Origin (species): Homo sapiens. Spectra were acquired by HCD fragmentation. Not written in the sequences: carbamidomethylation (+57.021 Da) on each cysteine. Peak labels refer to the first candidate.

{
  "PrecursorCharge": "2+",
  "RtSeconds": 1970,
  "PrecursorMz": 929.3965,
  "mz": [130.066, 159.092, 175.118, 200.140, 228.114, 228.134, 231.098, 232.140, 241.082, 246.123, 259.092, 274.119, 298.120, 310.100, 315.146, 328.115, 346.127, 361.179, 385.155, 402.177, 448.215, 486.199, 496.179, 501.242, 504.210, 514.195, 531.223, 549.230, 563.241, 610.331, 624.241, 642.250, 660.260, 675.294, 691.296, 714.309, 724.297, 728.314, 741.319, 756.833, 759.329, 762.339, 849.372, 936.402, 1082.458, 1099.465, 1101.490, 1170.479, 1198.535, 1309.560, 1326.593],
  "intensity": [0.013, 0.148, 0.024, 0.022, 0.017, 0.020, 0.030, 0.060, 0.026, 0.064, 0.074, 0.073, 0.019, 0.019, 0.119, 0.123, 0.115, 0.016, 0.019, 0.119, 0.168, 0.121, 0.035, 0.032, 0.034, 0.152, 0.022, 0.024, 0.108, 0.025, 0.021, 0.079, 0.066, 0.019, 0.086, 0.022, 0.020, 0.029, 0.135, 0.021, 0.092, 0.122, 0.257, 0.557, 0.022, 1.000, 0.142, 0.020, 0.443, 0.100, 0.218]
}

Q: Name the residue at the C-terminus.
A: R (arginine).

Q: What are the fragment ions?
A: y1 +R 175.118; y2 +G 232.140; y3 +E 361.179; y4 +S 448.215; y5 +D 563.241; y6 +Q 691.296; y7 +A 762.339; y8 +S 849.372; y9 +S 936.402; y10 +Y 1099.465; y11 +V 1198.535; y12 +Q 1326.593; y13^2+ +W 756.833; b2 +EE 259.092; b3 +S 346.127; b5 +WQ 660.260; b6 +V 759.329; y12-17 1309.560; b2-18 241.082; b3-18 328.115; b4-18 514.195; b5-18 642.250; b6-18 741.319; a2 231.098; int. QV-28 200.140; int. QV 228.134; int. SW-28 246.123; int. SW 274.119; int. WQ 315.146; int. SWQ 402.177; int. SWQV 501.242; int. ESWQ 531.223; immonium W 159.092

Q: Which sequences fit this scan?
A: EESWQVYSSAQDSEGR
How sure: 0.99

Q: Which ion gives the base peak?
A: m/z 1099.465 is identified as y10, representing the last 10 residues (YSSAQDSEGR), charge 1+.

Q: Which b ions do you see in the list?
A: b2, b3, b5 and b6.

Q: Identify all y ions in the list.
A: y1, y2, y3, y4, y5, y6, y7, y8, y9, y10, y11, y12 and y13.

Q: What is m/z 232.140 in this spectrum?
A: At m/z 232.140 the ion is y2, which denotes the last 2 residues (GR), charge 1+.